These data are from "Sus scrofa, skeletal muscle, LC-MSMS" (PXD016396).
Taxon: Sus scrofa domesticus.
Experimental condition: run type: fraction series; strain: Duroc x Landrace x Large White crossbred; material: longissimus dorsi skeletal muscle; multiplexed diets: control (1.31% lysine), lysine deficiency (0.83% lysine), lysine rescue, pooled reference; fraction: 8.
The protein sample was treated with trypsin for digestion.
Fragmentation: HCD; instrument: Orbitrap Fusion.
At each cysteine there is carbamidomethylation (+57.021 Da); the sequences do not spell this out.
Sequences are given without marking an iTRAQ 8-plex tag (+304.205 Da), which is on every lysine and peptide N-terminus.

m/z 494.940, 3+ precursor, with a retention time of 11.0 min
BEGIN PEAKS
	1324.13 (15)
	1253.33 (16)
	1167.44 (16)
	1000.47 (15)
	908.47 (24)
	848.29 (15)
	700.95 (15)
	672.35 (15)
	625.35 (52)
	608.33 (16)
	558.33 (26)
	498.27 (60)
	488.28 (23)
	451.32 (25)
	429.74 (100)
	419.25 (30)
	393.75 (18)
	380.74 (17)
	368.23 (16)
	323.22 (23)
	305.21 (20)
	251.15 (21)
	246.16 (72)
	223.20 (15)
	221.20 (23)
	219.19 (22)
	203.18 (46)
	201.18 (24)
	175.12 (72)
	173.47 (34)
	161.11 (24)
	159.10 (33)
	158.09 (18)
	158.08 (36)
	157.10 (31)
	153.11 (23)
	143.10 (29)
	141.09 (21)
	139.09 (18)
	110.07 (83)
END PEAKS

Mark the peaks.
mz,ion
175.12,y1 +R
246.16,y2 +A
488.28,y4 +LE
625.35,y5 +H
908.47,y8 +PAD
419.25,b1 +N
429.74,b5++
498.27,b6++ +H
158.09,y1-NH3
558.33,b2-NH3
110.07,imm(H)
305.21,cleaved tag

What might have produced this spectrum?
NRPADHLEAR, secure, 99%

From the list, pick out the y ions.
y1, y2, y4, y5 and y8.

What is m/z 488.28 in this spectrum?
Ion: y4. m/z: 488.28. Corresponds to the last 4 residues (LEAR), charge 1+.

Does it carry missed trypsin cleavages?
No site was missed.

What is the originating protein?
Acireductone dioxygenase (RNASEH1, A0A8D1NY87), residues 378 to 387; it is shared, with other genes numbering 3.